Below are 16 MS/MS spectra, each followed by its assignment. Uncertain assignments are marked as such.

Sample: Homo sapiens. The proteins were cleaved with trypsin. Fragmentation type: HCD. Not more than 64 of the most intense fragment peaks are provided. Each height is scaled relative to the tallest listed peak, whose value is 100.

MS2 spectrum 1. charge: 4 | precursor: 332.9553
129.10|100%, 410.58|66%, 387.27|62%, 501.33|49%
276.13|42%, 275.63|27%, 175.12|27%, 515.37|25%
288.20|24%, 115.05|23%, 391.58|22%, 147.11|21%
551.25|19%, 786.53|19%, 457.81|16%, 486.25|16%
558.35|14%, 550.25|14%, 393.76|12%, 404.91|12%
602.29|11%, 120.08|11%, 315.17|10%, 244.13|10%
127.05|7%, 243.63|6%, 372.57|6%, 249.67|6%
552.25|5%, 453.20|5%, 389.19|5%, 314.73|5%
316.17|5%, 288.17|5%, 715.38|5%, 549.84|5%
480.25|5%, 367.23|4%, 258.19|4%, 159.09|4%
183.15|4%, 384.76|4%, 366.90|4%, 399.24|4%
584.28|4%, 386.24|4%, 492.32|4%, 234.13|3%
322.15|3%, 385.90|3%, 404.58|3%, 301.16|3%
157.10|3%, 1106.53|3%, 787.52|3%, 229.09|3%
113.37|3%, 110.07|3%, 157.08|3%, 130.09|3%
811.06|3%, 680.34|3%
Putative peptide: VGGNSKGTLKVLR
Match probability: 99%
Intensity explained: 62%
Fragment ions: 175.12 is y1, 288.20 is y2, 387.27 is y3, 515.37 is y4, 258.19 is y4(2+), 314.73 is y5(2+), 786.53 is y7, 393.76 is y7(2+), 457.81 is y8(2+), 501.33 is y9(2+), 558.35 is y10(2+), 372.57 is y10(3+), 391.58 is y11(3+), 410.58 is y12(3+), 157.10 is b2, 249.67 is y4-17(2+), 384.76 is y7-18(2+), 492.32 is y9-18(2+), 549.84 is y10-17(2+), 129.10 is a2, 115.05 is GG internal, 229.09 is GGN internal

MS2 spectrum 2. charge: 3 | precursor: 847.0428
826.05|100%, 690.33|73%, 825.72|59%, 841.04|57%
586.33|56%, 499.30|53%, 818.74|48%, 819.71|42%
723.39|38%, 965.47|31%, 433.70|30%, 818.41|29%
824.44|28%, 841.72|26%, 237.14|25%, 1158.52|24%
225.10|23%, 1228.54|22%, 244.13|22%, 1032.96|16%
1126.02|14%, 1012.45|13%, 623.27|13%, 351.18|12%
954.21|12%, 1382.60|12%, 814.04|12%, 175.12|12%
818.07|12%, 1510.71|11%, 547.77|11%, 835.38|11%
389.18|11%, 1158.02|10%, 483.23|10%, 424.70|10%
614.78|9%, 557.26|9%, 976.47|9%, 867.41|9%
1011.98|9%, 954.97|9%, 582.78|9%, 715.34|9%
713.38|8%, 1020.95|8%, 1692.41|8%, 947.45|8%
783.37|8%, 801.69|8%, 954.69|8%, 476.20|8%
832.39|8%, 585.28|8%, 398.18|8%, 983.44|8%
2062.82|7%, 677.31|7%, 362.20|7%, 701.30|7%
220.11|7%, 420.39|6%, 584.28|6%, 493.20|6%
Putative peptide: HSGGHFTAAVQAM(ox)DC(cam)ETHSPQVR
Match probability: 99%
Intensity explained: 56%
Fragment ions: 175.12 is y1, 499.30 is y4, 586.33 is y5, 723.39 is y6, 362.20 is y6(2+), 824.44 is y7, 557.26 is y9(2+), 1228.54 is y10, 614.78 is y10(2+), 1158.02 is y21(2+), 225.10 is b2, 476.20 is b5, 623.27 is b6, 398.18 is b8(2+), 433.70 is b9(2+), 965.47 is b10, 483.23 is b10(2+), 582.78 is b12(2+), 1126.02 is y21-64(2+), 389.18 is b8-18(2+), 424.70 is b9-18(2+), 947.45 is b10-18, 825.72 is prec-64(3+), 841.04 is prec-18(3+), 244.13 is TAA internal, 826.05 is prec-64(3+) 13C, 1158.52 is y21(2+) 13C

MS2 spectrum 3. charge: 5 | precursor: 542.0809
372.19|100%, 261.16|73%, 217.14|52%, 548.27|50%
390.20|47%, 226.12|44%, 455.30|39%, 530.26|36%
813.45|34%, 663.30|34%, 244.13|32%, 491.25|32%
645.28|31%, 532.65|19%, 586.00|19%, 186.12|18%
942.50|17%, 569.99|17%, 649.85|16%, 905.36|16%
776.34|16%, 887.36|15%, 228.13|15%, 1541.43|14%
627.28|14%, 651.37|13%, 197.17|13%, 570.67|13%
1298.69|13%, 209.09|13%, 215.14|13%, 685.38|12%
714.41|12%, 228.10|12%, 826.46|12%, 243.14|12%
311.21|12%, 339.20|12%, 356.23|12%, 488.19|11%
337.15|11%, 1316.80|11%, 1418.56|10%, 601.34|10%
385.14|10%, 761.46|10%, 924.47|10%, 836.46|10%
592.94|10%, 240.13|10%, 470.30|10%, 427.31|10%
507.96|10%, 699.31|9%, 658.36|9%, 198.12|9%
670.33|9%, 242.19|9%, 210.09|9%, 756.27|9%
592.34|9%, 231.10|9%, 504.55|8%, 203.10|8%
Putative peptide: KLNVTEQEKIDKLMIEMDGTENK
Match probability: 99%
Intensity explained: 60%
Fragment ions: 261.16 is y2, 390.20 is y3, 491.25 is y4, 548.27 is y5, 663.30 is y6, 242.19 is b2, 356.23 is b3, 455.30 is b4, 685.38 is b6, 813.45 is b7, 942.50 is b8, 592.34 is b10(2+), 1298.69 is b11, 649.85 is b11(2+), 244.13 is y2-17, 372.19 is y3-18, 530.26 is y5-18, 645.28 is y6-18, 776.34 is y7-18, 905.36 is y8-18, 339.20 is b3-17, 924.47 is b8-18, 427.31 is a4, 203.10 is TE-28 internal, 215.14 is IE-28 internal, 228.13 is LN internal, 231.10 is TE internal, 243.14 is IE internal, 470.30 is IDKL internal

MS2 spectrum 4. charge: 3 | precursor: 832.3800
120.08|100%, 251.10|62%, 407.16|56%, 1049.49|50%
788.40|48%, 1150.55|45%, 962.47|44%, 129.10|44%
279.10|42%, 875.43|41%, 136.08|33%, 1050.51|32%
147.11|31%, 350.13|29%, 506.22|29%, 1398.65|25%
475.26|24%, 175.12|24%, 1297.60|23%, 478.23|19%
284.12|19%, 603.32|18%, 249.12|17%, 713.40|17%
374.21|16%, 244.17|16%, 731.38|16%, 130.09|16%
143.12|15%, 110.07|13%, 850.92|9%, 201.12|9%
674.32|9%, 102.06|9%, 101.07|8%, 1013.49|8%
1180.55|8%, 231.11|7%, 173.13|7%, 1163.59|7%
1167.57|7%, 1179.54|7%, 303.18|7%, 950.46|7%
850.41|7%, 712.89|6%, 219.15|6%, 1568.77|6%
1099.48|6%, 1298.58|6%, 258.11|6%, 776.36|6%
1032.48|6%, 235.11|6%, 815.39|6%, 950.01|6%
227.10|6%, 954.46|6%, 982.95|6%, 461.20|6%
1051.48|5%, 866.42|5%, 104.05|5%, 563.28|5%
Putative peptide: DYAGVFSDAGLTFTSSSGQQTAQR via the M+1 peak
Match probability: 90%
Intensity explained: 69%
Fragment ions: 175.12 is y1, 303.18 is y2, 374.21 is y3, 475.26 is y4, 603.32 is y5, 731.38 is y6, 788.40 is y7, 875.43 is y8, 962.47 is y9, 1049.49 is y10, 1150.55 is y11, 1297.60 is y12, 1398.65 is y13, 1568.77 is y15, 279.10 is b2, 350.13 is b3, 407.16 is b4, 506.22 is b5, 1032.48 is y10-17, 1179.54 is b12-18, 251.10 is a2, 478.23 is a5, 231.11 is TF-18 internal, 235.11 is YA internal, 249.12 is TF internal, 101.07 is imm. Q, 120.08 is imm. F, 136.08 is imm. Y, 1180.55 is b12-18 13C

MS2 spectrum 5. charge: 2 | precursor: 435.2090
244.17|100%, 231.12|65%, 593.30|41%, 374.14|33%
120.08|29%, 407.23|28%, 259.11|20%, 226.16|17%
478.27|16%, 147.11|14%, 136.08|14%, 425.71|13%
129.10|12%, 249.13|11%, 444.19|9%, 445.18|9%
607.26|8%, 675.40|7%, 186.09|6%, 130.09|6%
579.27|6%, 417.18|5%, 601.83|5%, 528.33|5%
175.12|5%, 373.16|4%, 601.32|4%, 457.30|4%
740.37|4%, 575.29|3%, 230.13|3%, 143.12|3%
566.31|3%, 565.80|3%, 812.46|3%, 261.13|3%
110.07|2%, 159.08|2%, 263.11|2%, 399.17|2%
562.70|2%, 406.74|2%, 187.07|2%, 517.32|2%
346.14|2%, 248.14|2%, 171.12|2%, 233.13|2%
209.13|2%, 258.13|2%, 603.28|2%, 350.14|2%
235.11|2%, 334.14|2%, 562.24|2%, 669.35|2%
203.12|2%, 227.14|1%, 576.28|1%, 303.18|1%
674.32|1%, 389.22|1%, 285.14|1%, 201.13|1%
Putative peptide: QFDAYPK via the M+1 peak
Match probability: 80%
Not ruled out: Q(deam)FDAYPK, probability 10%
A deamidated peptide is hard to tell from a heavier isotope of the unmodified one.
Fragment ions for the first candidate: 147.11 is y1, 244.17 is y2, 407.23 is y3, 478.27 is y4, 593.30 is y5, 740.37 is y6, 129.10 is y1-18, 130.09 is y1-17, 226.16 is y2-18, 227.14 is y2-17, 389.22 is y3-18, 575.29 is y5-18, 258.13 is b2-18, 259.11 is b2-17, 373.16 is b3-18, 374.14 is b3-17, 444.19 is b4-18, 445.18 is b4-17, 607.26 is b5-18, 248.14 is a2, 425.71 is prec-18(2+), 159.08 is DA-28 internal, 187.07 is DA internal, 233.13 is YP-28 internal, 235.11 is AY internal, 261.13 is YP internal, 263.11 is FD internal, 334.14 is FDA internal, 350.14 is DAY internal, 120.08 is imm. F, 136.08 is imm. Y

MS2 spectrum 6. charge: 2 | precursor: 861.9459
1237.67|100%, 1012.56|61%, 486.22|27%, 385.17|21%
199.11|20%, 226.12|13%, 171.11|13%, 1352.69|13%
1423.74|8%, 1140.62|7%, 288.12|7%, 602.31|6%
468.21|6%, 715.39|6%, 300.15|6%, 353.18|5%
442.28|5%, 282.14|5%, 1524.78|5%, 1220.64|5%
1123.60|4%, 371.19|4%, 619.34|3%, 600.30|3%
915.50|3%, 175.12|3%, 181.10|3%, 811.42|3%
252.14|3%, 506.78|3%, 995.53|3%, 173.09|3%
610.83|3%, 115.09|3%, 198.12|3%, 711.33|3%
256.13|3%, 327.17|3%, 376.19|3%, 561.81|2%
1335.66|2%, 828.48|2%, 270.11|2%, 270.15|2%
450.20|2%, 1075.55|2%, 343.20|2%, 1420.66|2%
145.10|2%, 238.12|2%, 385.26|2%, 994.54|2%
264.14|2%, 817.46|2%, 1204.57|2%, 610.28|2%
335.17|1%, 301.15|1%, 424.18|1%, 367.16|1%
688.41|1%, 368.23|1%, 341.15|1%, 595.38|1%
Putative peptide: TPTADPQPSLLC(cam)GPLR
Match probability: 99%
Intensity explained: 92%
Fragment ions: 175.12 is y1, 385.26 is y3, 442.28 is y4, 602.31 is y5, 715.39 is y6, 828.48 is y7, 915.50 is y8, 1012.56 is y9, 506.78 is y9(2+), 1140.62 is y10, 1237.67 is y11, 619.34 is y11(2+), 1352.69 is y12, 1423.74 is y13, 1524.78 is y14, 811.42 is y15(2+), 199.11 is b2, 300.15 is b3, 371.19 is b4, 486.22 is b5, 711.33 is b7, 368.23 is y3-17, 994.54 is y9-18, 995.53 is y9-17, 1123.60 is y10-17, 561.81 is y10-18(2+), 1220.64 is y11-17, 610.83 is y11-17(2+), 181.10 is b2-18, 282.14 is b3-18, 353.18 is b4-18, 468.21 is b5-18, 171.11 is a2, 343.20 is a4, 145.10 is TA-28 internal, 173.09 is TA internal, 198.12 is PQ-28 internal, 226.12 is PQ internal, 252.14 is PTA-18 internal, 270.11 is TAD-18 internal, 270.15 is PTA internal, 288.12 is TAD internal, 341.15 is DPQ internal, 385.17 is PTAD internal, 610.28 is PTADPQ internal

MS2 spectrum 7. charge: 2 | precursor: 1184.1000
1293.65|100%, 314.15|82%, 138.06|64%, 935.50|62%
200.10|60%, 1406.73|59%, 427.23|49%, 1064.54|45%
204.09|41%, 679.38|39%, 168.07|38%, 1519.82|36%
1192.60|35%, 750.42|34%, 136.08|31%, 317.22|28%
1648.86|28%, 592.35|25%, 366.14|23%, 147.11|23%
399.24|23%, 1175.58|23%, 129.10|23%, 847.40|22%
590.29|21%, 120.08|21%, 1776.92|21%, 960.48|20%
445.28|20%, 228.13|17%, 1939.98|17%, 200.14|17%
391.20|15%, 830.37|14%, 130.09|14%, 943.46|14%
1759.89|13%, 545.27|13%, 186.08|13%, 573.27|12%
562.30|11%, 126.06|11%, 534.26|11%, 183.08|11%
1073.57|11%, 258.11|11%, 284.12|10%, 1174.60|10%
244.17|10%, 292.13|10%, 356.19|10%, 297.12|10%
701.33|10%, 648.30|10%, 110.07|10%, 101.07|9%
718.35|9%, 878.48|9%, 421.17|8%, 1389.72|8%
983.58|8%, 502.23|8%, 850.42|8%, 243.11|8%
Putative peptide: AQNLYQELLTQEGQASFQGLK via the M+1 peak
Match probability: 90%
Intensity explained: 81%
Fragment ions: 147.11 is y1, 317.22 is y3, 445.28 is y4, 592.35 is y5, 679.38 is y6, 750.42 is y7, 878.48 is y8, 935.50 is y9, 1064.54 is y10, 1192.60 is y11, 1293.65 is y12, 1406.73 is y13, 1519.82 is y14, 1648.86 is y15, 1776.92 is y16, 1939.98 is y17, 200.10 is b2, 314.15 is b3, 427.23 is b4, 590.29 is b5, 718.35 is b6, 847.40 is b7, 960.48 is b8, 1073.57 is b9, 129.10 is y1-18, 130.09 is y1-17, 1175.58 is y11-17, 1759.89 is y16-17, 183.08 is b2-17, 297.12 is b3-17, 573.27 is b5-17, 701.33 is b6-17, 830.37 is b7-17, 943.46 is b8-17, 399.24 is a4, 562.30 is a5, 200.14 is NL-28 internal, 228.13 is NL internal, 243.11 is QN internal, 258.11 is QE internal, 292.13 is YQ internal, 356.19 is QNL internal, 391.20 is NLY internal, 421.17 is YQE internal, 534.26 is LYQE internal, 101.07 is imm. Q, 120.08 is imm. F, 136.08 is imm. Y

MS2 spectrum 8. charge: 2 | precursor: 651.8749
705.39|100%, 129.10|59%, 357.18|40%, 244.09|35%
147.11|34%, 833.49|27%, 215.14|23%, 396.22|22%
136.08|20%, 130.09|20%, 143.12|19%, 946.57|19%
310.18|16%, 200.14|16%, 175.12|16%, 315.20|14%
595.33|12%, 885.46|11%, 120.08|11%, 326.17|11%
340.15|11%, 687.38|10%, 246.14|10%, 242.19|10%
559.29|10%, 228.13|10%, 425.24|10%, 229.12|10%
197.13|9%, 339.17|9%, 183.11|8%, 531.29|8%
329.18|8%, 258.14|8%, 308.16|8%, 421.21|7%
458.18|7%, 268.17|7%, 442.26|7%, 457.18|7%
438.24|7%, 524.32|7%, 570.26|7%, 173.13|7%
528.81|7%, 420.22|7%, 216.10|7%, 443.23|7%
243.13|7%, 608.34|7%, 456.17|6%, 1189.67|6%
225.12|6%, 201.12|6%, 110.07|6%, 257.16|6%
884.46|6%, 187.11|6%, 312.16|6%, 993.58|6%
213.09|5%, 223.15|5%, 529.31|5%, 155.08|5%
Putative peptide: LN(deam)QLKPGLQYK
Match probability: 60%
Not ruled out: LNQ(deam)LKPGLQYK, probability 35%
The site of the modification is ambiguous.
Fragment ions for the first candidate: 147.11 is y1, 310.18 is y2, 438.24 is y3, 608.34 is y5, 705.39 is y6, 833.49 is y7, 946.57 is y8, 1189.67 is y10, 595.33 is y10(2+), 229.12 is b2, 357.18 is b3, 993.58 is b9, 129.10 is y1-18, 130.09 is y1-17, 420.22 is y3-18, 421.21 is y3-17, 529.31 is y9-17(2+), 339.17 is b3-18, 340.15 is b3-17, 201.12 is a2, 329.18 is a3, 155.08 is PG internal, 216.10 is N(deam)Q-28 internal, 242.19 is LK internal, 244.09 is N(deam)Q internal, 268.17 is PGL internal, 396.22 is PGLQ internal, 559.29 is PGLQY internal, 136.08 is imm. Y

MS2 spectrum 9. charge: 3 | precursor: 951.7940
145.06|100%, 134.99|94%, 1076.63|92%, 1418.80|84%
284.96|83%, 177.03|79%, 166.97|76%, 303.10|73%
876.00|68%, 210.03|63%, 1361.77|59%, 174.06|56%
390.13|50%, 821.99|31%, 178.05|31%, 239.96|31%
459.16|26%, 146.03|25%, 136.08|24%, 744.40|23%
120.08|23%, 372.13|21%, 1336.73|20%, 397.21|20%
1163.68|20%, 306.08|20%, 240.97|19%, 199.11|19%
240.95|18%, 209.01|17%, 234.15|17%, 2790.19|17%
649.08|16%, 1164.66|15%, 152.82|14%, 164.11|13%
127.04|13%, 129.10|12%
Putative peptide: (ac)-MESSSSSNSYFSVGPTSPSAVVLLYSK
Match probability: 90%
Intensity explained: 40%
Fragment ions: 234.15 is y2, 397.21 is y3, 199.11 is y3(2+), 1076.63 is y10, 1163.68 is y11, 1361.77 is y13, 1418.80 is y14, 174.06 is b1, 303.10 is b2, 390.13 is b3, 129.10 is y1-18, 372.13 is b3-18, 459.16 is b4-18, 120.08 is imm. F, 136.08 is imm. Y

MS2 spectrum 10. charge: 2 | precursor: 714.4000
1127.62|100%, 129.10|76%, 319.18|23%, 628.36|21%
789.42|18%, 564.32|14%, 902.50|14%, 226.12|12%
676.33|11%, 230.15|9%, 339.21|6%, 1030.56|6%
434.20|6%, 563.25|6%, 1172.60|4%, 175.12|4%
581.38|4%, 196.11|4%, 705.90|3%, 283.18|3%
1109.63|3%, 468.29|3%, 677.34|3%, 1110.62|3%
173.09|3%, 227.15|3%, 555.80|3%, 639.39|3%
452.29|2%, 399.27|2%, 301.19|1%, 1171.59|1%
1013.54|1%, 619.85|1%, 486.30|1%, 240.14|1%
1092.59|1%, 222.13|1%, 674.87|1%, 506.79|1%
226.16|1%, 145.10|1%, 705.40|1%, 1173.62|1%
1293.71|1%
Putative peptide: ATKPQILLEDGSR
Match probability: 99%
Intensity explained: 71%
Fragment ions: 175.12 is y1, 319.18 is y3, 434.20 is y4, 563.25 is y5, 676.33 is y6, 789.42 is y7, 902.50 is y8, 1030.56 is y9, 1127.62 is y10, 564.32 is y10(2+), 628.36 is y11(2+), 173.09 is b2, 301.19 is b3, 639.39 is b6, 1109.63 is b10, 1013.54 is y9-17, 555.80 is y10-17(2+), 619.85 is y11-17(2+), 283.18 is b3-18, 145.10 is a2, 705.40 is prec-18(2+), 705.90 is prec-17(2+), 226.12 is PQ internal, 226.16 is KP internal, 230.15 is TK internal, 339.21 is PQI internal, 452.29 is PQIL internal

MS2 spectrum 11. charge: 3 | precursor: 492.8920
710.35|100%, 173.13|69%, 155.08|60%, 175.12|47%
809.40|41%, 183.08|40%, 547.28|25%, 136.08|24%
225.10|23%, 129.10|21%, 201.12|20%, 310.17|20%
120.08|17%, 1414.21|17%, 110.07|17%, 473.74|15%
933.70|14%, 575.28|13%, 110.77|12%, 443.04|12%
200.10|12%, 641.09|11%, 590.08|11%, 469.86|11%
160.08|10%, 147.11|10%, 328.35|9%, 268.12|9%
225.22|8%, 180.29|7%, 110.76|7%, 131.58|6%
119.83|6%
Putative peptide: EAQN(deam)SHVYWWR
Match probability: 55%
Not ruled out: EAQ(deam)NSHVYWWR, probability 40%
The site of the modification is ambiguous.
Fragment ions for the first candidate: 175.12 is y1, 547.28 is y3, 710.35 is y4, 809.40 is y5, 473.74 is y6(2+), 183.08 is b2-18, 200.10 is AQ internal, 225.10 is SH internal, 110.07 is imm. H, 136.08 is imm. Y

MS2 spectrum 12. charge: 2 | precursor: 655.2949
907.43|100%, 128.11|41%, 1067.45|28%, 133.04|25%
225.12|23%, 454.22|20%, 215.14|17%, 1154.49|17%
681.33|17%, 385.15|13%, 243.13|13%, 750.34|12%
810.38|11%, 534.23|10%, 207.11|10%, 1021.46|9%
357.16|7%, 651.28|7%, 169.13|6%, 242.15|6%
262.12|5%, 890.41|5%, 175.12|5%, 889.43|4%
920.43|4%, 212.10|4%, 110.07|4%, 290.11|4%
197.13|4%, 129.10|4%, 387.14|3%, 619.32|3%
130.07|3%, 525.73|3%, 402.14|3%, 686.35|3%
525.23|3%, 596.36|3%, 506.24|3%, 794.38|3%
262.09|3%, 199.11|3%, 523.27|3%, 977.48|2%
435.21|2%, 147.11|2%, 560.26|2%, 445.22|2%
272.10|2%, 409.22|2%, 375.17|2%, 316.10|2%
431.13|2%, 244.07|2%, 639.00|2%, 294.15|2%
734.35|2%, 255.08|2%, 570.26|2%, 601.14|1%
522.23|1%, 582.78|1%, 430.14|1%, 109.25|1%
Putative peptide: (ac)-ISC(cam)PEGTNAYR
Match probability: 99%
Intensity explained: 70%
Fragment ions: 175.12 is y1, 409.22 is y3, 523.27 is y4, 681.33 is y6, 810.38 is y7, 907.43 is y8, 454.22 is y8(2+), 1067.45 is y9, 534.23 is y9(2+), 1154.49 is y10, 243.13 is b2, 445.22 is y8-18(2+), 525.23 is y9-18(2+), 225.12 is b2-18, 385.15 is b3-18, 128.11 is a1, 215.14 is a2, 375.17 is a3, 387.14 is C(cam)PE internal, 133.04 is imm. C(cam), 525.73 is y9-18(2+) 13C

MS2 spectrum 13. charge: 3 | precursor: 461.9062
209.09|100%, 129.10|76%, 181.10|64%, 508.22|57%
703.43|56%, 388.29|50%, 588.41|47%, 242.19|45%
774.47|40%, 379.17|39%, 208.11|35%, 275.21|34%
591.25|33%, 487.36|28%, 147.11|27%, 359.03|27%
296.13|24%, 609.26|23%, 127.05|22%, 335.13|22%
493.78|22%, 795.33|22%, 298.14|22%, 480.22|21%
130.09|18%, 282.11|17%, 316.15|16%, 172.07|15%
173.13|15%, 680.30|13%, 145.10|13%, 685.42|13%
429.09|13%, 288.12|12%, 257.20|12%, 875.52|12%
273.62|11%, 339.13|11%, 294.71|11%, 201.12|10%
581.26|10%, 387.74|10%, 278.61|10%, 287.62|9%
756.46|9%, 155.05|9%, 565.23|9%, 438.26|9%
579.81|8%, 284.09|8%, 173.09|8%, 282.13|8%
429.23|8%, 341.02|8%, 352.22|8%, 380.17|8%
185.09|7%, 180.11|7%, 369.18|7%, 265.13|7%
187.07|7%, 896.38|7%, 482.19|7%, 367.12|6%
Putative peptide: (pyro)-QPGNETADTVLKK
Match probability: 99%
Intensity explained: 61%
Fragment ions: 147.11 is y1, 275.21 is y2, 388.29 is y3, 487.36 is y4, 588.41 is y5, 294.71 is y5(2+), 703.43 is y6, 352.22 is y6(2+), 774.47 is y7, 387.74 is y7(2+), 875.52 is y8, 438.26 is y8(2+), 209.09 is b2, 129.10 is y1-18, 130.09 is y1-17, 257.20 is y2-18, 685.42 is y6-18, 756.46 is y7-18, 493.78 is y9-18(2+), 579.81 is y11-17(2+), 181.10 is a2, 145.10 is TA-28 internal, 172.07 is GN internal, 173.09 is TA internal, 173.13 is TV-28 internal, 187.07 is AD internal, 201.12 is TV internal, 242.19 is LK internal, 288.12 is TAD internal, 298.14 is DTV-18 internal, 316.15 is DTV internal, 429.23 is DTVL internal

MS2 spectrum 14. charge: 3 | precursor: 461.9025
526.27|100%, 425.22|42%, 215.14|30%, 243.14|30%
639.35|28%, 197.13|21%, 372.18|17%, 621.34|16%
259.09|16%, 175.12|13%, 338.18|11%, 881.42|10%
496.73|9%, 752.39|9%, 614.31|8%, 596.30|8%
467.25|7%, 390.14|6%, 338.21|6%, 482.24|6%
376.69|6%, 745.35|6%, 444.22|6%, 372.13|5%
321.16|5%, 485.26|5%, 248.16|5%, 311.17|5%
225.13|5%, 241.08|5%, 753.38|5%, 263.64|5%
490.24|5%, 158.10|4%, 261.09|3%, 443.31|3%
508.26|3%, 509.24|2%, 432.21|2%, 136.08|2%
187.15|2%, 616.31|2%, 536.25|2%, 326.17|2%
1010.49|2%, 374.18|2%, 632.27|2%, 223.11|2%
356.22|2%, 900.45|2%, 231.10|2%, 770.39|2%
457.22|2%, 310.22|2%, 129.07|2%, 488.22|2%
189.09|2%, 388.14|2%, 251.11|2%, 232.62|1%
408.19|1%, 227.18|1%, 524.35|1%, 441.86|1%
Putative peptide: Q(deam)LLEEMLTSYR
Match probability: 99%
Intensity explained: 80%
Fragment ions: 175.12 is y1, 338.18 is y2, 425.22 is y3, 526.27 is y4, 263.64 is y4(2+), 639.35 is y5, 770.39 is y6, 243.14 is b2, 356.22 is b3, 485.26 is b4, 614.31 is b5, 745.35 is b6, 158.10 is y1-17, 321.16 is y2-17, 408.19 is y3-17, 508.26 is y4-18, 509.24 is y4-17, 621.34 is y5-18, 311.17 is y5-18(2+), 376.69 is y6-18(2+), 881.42 is y7-18, 225.13 is b2-18, 467.25 is b4-18, 596.30 is b5-18, 215.14 is a2, 189.09 is TS internal, 223.11 is SY-28 internal, 227.18 is LL internal, 231.10 is EE-28 internal, 241.08 is EE-18 internal, 251.11 is SY internal, 259.09 is EE internal, 261.09 is EM internal, 372.13 is EEM-18 internal, 372.18 is LEE internal, 374.18 is EML internal, 390.14 is EEM internal, 136.08 is imm. Y

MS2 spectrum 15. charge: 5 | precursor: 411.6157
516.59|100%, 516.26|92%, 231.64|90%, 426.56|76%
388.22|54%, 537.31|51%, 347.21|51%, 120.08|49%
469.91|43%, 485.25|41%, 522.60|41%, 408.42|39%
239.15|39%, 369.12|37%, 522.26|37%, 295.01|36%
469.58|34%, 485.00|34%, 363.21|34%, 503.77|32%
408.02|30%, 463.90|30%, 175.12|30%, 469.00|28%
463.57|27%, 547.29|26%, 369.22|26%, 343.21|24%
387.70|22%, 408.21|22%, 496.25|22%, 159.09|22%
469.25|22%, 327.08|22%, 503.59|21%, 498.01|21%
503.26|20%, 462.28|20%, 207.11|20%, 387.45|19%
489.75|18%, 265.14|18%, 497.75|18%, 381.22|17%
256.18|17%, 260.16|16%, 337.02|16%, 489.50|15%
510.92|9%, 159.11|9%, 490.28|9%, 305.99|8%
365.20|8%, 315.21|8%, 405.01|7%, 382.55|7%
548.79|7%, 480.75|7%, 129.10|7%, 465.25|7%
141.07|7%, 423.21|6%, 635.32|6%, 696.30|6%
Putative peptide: VRSFGTEDRPTDRPAPPR
Match probability: 99%
Intensity explained: 46%
Fragment ions: 175.12 is y1, 369.22 is y3, 537.31 is y5, 347.21 is y6(2+), 503.77 is y9(2+), 388.22 is y10(3+), 426.56 is y11(3+), 469.58 is y12(3+), 503.26 is y13(3+), 522.26 is y14(3+), 256.18 is b2, 343.21 is b3, 490.28 is b4, 547.29 is b5, 239.15 is b2-17, 120.08 is b2-17(2+), 315.21 is a3, 462.28 is a4, 408.02 is prec-18(5+), 408.21 is prec-17(5+), 408.42 is prec-17(5+) 13C, 469.91 is y12(3+) 13C, 503.59 is y13(3+) 13C, 522.60 is y14(3+) 13C

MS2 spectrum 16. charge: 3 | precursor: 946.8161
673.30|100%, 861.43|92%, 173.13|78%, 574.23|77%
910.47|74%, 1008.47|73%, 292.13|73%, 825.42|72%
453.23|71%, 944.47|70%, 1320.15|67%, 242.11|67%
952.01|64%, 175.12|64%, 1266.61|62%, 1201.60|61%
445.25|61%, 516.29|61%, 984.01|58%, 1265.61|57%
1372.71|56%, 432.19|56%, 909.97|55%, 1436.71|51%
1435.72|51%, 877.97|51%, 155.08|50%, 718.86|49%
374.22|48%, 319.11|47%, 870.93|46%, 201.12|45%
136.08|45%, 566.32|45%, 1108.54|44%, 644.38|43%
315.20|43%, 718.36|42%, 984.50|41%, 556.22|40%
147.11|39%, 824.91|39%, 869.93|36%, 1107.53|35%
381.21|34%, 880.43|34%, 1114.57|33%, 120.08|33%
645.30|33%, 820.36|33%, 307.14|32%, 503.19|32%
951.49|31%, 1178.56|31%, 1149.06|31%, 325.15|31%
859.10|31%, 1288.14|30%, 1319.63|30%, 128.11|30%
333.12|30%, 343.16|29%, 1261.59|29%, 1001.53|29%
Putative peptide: VTPGSTC(cam)AVFGLGGVGLSAVM(ox)GC(cam)KAAGAAR
Match probability: 90%
Intensity explained: 58%
Fragment ions: 175.12 is y1, 374.22 is y4, 445.25 is y5, 516.29 is y6, 644.38 is y7, 861.43 is y9, 1008.47 is y10, 1107.53 is y11, 1178.56 is y12, 1265.61 is y13, 1435.72 is y15, 718.36 is y15(2+), 824.91 is y18(2+), 909.97 is y20(2+), 1319.63 is y28(2+), 201.12 is b2, 944.47 is y10-64, 1114.57 is y12-64, 1201.60 is y13-64, 877.97 is y20-64(2+), 1288.14 is b28-18(2+), 173.13 is a2, 242.11 is PGS internal, 333.12 is TC(cam)A internal, 343.16 is TPGS internal, 432.19 is TC(cam)AV internal, 503.19 is PGSTC(cam) internal, 574.23 is PGSTC(cam)A internal, 120.08 is imm. F, 718.86 is y15(2+) 13C, 825.42 is y18(2+) 13C, 910.47 is y20(2+) 13C, 1108.54 is y11 13C, 1266.61 is y13 13C, 1436.71 is y15 13C